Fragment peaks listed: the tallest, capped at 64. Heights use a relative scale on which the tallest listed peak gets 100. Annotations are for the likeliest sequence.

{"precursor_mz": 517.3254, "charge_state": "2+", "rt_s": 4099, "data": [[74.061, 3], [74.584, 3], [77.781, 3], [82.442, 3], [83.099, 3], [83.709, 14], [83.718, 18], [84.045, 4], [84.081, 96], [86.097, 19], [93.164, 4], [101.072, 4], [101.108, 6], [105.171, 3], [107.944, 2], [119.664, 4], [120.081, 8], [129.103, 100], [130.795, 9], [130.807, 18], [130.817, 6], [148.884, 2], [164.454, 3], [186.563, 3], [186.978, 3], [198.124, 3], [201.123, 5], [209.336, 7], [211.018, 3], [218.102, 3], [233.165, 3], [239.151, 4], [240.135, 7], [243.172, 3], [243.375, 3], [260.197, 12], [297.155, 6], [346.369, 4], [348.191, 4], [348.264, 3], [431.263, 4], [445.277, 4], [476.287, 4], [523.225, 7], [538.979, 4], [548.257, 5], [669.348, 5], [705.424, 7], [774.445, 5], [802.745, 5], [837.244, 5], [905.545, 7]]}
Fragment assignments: 260.197 is y2, 445.277 is y4, 705.424 is y6, 905.545 is y8, 476.287 is b4, 774.445 is b7, 243.172 is y2-NH3, 198.124 is b2-H2O, 101.108 is a1, 84.045 is imm. Q-NH3, 84.081 is imm. K-NH3, 86.097 is imm. L/I, 101.072 is imm. Q, 120.081 is imm. F
Possible identities: {"KSLFLGQKL": "99%"}
Mods: none
Chemical formula: C49H84N12O12
Error: +3.0 ppm
Matched intensity: 39%
Cleavages seen: 5 of 8
Stretches of unproven order: S2-L3, G6-Q7, K8-L9

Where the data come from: The sample was prepared from Homo sapiens. The peptides went into the measurement without being digested by a protease. MS used: Q Exactive HF.